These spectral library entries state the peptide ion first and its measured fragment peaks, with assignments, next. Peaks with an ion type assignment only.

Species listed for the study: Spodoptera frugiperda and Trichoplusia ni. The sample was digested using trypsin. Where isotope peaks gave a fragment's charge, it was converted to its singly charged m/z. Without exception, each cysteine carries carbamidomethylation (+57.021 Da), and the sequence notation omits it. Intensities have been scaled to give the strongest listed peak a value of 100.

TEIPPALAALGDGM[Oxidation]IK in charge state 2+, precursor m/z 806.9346
(129.102,30) [y1-H2O]
(130.086,13) [y1-NH3]
(147.113,25) [y1]
(203.102,12) [a2]
(213.088,6) [b2-H2O]
(231.097,38) [b2]
(242.149,10) [ALG internal]
(260.197,8) [y2]
(266.149,7) [PPA internal]
(379.234,7) [IPPA internal]
(446.240,32) [y9^2]
(464.257,8) [y4]
(749.392,7) [y7]
(820.428,9) [y8]
(891.466,11) [y9]
(1172.637,20) [y12]
(1205.690,65) [y13-CH4SO]
(1269.686,100) [y13]
Assignment confidence: confident, 99%

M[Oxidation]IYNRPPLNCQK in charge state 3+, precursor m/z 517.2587
(129.102,91) [y1-H2O]
(130.086,38) [y1-NH3]
(133.043,18) [immonium C(cam)]
(136.076,100) [immonium Y]
(147.113,51) [y1]
(233.132,72) [a2]
(258.143,29) [y2-NH3]
(261.128,10) [b2]
(434.215,16) [YNR internal]
(435.204,12) [y3]
(549.242,11) [y4]
(563.793,14) [y9^2]
(856.435,33) [y7]
(870.433,34) [b7-H2O]
(1272.617,12) [y10-NH3]
(1289.643,42) [y10]
Assignment confidence: confident, 99%

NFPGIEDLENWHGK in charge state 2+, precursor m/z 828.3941
(110.072,19) [immonium H]
(120.081,45) [immonium F]
(127.087,6) [PG-CO internal]
(129.102,7) [y1-H2O]
(143.118,8) [GI-CO internal]
(147.113,3) [y1]
(155.081,62) [PG internal]
(159.092,4) [immonium W]
(171.113,4) [GI internal]
(186.123,4) [y2-H2O]
(195.088,7) [HG internal]
(204.134,26) [y2]
(234.124,100) [a2]
(243.134,4) [IE internal]
(262.119,16) [b2]
(268.165,24) [PGI internal]
(323.182,6) [y3-H2O]
(324.146,5) [WH internal]
(341.193,36) [y3]
(358.160,3) [IED internal]
(359.171,8) [b3]
(397.209,20) [PGIE internal]
(399.166,5) [b4-NH3]
(438.188,3) [NWH internal]
(512.235,19) [PGIED internal]
(527.272,12) [y4]
(641.317,18) [y5]
(752.351,3) [y6-H2O]
(770.360,16) [y6]
(883.441,22) [y7]
(998.468,23) [y8]
(1109.496,12) [y9-H2O]
(1127.511,33) [y9]
(1240.596,9) [y10]
(1297.616,25) [y11]
(1376.652,15) [y12-H2O]
(1394.669,72) [y12]
Assignment confidence: confident, 99%

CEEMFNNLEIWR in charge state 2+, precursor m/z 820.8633
(120.081,43) [immonium F]
(133.043,32) [a1]
(158.092,8) [y1-NH3]
(159.092,8) [immonium W]
(175.119,55) [y1]
(215.139,6) [LE-CO internal]
(228.134,7) [NL internal]
(243.133,6) [LE internal]
(262.086,64) [a2]
(272.070,8) [b2-H2O]
(290.080,81) [b2]
(344.174,10) [y2-NH3]
(361.198,37) [y2]
(401.111,11) [b3-H2O]
(419.123,100) [b3]
(471.218,6) [NNLE internal]
(474.283,32) [y3]
(550.164,6) [b4]
(603.326,31) [y4]
(716.408,21) [y5]
(830.454,24) [y6]
(927.467,13) [y7-NH3]
(944.494,65) [y7]
(1074.541,10) [y8-NH3]
(1091.564,87) [y8]
(1222.603,54) [y9]
(1333.642,5) [y10-H2O]
(1334.625,10) [y10-NH3]
(1351.647,56) [y10]
Assignment confidence: confident, 99%

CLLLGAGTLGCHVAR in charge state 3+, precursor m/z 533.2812
(110.072,14) [immonium H]
(129.066,6) [GA internal]
(131.082,8) [GT-CO internal]
(133.043,15) [a1]
(143.118,3) [LG-CO internal]
(158.092,4) [y1-NH3]
(159.077,6) [GT internal]
(171.113,12) [LG internal]
(175.119,25) [y1]
(186.087,4) [GAG internal]
(187.144,5) [TL-CO internal]
(197.128,6) [TL-H2O internal]
(199.181,21) [LL-CO internal]
(215.139,4) [TL internal]
(227.176,8) [LL internal]
(246.127,100) [a2]
(246.155,11) [y2]
(274.122,47) [b2]
(284.197,6) [LLG internal]
(287.135,4) [GAGT internal]
(345.225,7) [y3]
(387.206,27) [b3]
(482.285,11) [y4]
(642.312,12) [y5]
(699.334,61) [y6]
(795.387,5) [y7-NH3]
(812.419,39) [y7]
(895.455,3) [y8-H2O]
(913.469,12) [y8]
(952.477,9) [y9-H2O]
(970.489,28) [y9]
(1041.526,4) [y10]
(1080.536,9) [y11-H2O]
(1098.548,31) [y11]
Assignment confidence: confident, 99%

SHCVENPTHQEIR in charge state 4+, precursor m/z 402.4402
(110.072,73) [immonium H]
(158.092,8) [y1-NH3]
(171.113,12) [PT-CO internal]
(175.119,48) [y1]
(197.104,6) [a2]
(199.108,7) [PT internal]
(225.098,81) [b2]
(239.114,16) [TH internal]
(271.173,7) [y2-NH3]
(288.203,52) [y2]
(385.129,68) [b3]
(417.247,18) [y3]
(456.202,9) [a4]
(484.197,30) [b4]
(527.293,14) [y4-H2O]
(528.278,10) [y4-NH3]
(545.305,51) [y4]
(613.238,13) [b5]
(682.363,100) [y5]
(766.388,6) [y6-NH3]
(783.412,45) [y6]
(862.451,8) [y7-H2O]
(863.439,6) [y7-NH3]
(880.463,65) [y7]
Assignment confidence: confident, 99%